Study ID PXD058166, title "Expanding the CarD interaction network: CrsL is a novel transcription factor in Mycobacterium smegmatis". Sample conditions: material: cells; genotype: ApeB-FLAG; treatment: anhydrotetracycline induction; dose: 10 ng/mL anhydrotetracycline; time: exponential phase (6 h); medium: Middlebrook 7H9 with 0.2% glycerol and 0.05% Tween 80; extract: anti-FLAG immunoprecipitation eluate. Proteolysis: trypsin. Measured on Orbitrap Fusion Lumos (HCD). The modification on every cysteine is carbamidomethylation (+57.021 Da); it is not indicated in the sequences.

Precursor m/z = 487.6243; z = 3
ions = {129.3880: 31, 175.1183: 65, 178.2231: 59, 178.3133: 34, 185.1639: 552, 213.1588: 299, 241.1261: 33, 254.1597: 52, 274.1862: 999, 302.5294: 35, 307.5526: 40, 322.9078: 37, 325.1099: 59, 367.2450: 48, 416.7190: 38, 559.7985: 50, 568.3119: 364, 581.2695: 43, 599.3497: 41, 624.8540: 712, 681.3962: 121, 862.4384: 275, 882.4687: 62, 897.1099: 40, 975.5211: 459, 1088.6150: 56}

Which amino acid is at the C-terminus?
Arginine, R.

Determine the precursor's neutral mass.
Neutral mass: 1459.851 Da; formula: (m/z − 1.00728) × 3.

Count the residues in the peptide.
A total of 13 residues.

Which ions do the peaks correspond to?
175.1183: y1, 274.1862: y2, 599.3497: y5, 882.4687: y8, 568.3119: y10^2, 624.8540: y11^2, 681.3962: y12^2, 213.1588: b2, 559.7985: y10-NH3^2, 185.1639: a2, 254.1597: int PR, 367.2450: int LPR

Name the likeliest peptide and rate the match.
- VILPRPGEPLDVR	0.99